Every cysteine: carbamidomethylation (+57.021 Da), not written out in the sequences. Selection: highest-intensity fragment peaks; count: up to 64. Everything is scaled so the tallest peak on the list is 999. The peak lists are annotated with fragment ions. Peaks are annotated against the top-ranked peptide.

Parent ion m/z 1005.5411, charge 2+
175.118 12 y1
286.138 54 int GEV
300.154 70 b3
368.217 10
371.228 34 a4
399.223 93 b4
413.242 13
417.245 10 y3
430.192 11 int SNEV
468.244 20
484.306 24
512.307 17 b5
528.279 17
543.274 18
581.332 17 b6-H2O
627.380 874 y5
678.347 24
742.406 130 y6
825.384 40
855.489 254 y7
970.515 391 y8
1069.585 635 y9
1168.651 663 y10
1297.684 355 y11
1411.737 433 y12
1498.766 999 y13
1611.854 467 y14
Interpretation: IGEVLSNEVVDLDPILER
Match probability: 0.99
Lower-ranked matches: none close
Mods: none
Elemental formula: C88H148N22O31
Monoisotopic mass: 2009.0681 Da
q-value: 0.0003
Species: Physcomitrium patens
Order not shown by the fragments: I1-E3, P14-I15, L16-E17

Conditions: Sample from Physcomitrium patens. Proteins were digested with trypsin. The instrument was LTQ Orbitrap Velos.